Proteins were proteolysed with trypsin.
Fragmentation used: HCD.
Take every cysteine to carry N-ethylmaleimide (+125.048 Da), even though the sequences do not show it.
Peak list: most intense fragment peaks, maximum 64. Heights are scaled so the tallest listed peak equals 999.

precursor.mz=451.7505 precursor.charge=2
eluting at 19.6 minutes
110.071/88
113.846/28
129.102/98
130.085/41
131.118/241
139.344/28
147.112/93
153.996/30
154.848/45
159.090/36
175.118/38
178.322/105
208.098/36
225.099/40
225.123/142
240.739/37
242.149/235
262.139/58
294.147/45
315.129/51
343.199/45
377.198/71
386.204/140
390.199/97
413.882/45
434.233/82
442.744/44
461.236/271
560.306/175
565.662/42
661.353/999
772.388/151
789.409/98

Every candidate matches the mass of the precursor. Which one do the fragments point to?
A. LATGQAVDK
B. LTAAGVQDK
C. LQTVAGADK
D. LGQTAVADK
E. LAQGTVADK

Final answer: C, LQTVAGADK. Matched b and y fragment ions: 5 for A, 4 for B, 9 for C, 3 for D and 3 for E.

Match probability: 99%
What each peak is: 129.102 -> y(1)-H2O; 130.085 -> y(1)-NH3; 147.112 -> y(1); 225.123 -> b(2)-NH3; 242.149 -> b(2); 262.139 -> y(2); 315.129 -> int(AGAD); 343.199 -> b(3); 386.204 -> y(8)-H2O^2; 390.199 -> y(4); 442.744 -> prec-H2O^2; 461.236 -> y(5); 560.306 -> y(6); 661.353 -> y(7); 772.388 -> y(8)-NH3; 789.409 -> y(8)